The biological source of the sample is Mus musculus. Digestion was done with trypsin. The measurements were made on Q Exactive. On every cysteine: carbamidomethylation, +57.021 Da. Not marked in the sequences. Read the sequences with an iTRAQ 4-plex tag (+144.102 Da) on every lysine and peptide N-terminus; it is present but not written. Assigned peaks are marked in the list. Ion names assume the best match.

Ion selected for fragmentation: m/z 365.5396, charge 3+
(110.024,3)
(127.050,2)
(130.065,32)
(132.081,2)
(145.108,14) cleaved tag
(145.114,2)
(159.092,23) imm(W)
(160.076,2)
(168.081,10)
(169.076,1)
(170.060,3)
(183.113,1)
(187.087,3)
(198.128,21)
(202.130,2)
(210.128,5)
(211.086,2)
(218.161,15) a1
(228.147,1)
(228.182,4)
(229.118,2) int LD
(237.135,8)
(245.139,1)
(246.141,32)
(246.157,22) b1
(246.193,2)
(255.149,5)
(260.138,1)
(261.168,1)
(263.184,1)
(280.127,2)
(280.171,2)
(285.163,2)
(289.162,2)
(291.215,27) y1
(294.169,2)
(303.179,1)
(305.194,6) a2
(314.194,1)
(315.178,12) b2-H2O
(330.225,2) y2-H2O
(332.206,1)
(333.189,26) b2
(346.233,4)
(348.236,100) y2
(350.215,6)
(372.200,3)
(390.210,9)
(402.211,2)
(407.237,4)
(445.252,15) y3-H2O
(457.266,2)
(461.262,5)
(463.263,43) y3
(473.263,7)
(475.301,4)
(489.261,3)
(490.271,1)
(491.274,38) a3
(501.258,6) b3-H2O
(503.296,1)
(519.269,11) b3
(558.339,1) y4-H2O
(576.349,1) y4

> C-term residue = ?
Lysine (K).

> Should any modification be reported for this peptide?
Nope.

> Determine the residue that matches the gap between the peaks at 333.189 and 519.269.
A residue mass of 186.079, that of tryptophan (W), matches the observed gap of 186.080.

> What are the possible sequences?
TSWLDGK (prob. 99%)

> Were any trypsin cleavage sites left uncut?
None present.

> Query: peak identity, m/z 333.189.
m/z 333.189 is due to b2, that is, the first 2 residues (TS), charge 1+.